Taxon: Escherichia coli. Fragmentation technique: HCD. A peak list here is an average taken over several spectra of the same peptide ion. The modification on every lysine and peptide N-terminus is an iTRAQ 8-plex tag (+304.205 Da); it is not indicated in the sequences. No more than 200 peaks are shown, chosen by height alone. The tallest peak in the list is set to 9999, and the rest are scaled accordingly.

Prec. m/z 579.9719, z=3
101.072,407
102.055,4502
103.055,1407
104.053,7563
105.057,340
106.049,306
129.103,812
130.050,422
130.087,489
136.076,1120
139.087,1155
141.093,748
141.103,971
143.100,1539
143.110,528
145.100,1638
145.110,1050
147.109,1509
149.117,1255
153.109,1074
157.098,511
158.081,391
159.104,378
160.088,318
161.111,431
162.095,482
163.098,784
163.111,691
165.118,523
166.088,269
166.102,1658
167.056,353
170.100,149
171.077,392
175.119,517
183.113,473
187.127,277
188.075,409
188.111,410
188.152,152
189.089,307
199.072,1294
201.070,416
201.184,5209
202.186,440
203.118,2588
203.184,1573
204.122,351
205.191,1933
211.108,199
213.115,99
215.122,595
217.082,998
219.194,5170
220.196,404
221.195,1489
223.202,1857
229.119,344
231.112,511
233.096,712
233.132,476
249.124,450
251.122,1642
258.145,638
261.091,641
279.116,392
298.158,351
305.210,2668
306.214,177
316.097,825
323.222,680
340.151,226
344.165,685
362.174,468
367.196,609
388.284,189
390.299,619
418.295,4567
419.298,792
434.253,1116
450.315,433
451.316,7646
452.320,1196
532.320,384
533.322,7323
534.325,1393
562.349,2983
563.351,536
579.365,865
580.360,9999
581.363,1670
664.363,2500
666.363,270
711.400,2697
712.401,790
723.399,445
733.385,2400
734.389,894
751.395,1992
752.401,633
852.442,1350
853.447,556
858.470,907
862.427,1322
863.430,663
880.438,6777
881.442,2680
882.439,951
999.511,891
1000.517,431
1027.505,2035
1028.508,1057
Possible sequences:
1) IDMSEFMEK - near certain, 99%
Chemical formula: C62[13C]14H124N16[15N]2O23S2; Share of listed intensity explained: 54%; Protein: Chaperone protein ClpB (clpB, P63284); Position in protein: 632-640; Species: Escherichia coli; Stretches of unproven order: M7-E8
Ions assigned:
- imm. E, 102.06
- imm. M, 104.05
- imm. M isotope, 105.06
- internal SE-CO, 189.09
- internal SE-H2O, 199.07
- internal SE, 217.08
- internal ME-CO, 233.10
- internal FM-CO, 251.12
- internal ME, 261.09
- internal FM, 279.12
- tag ion, 305.21
- tag ion isotope, 306.21
- a1, 390.30
- b1, 418.30
- b1 isotope, 419.30
- y1, 451.32
- y1 isotope, 452.32
- b2, 533.32
- b2 isotope, 534.33
- y2-H2O, 562.35
- y2-H2O isotope, 563.35
- b3, 664.36
- y3, 711.40
- y3 isotope, 712.40
- a4, 723.40
- b4-H2O, 733.39
- b4-H2O isotope, 734.39
- b4, 751.40
- b4 isotope, 752.40
- a5, 852.44
- a5 isotope, 853.45
- y4, 858.47
- b5-H2O, 862.43
- b5-H2O isotope, 863.43
- b5, 880.44
- b5 isotope, 881.44
- b5 2nd isotope, 882.44
- a6, 999.51
- a6 isotope, 1000.52
- b6, 1027.51
- b6 isotope, 1028.51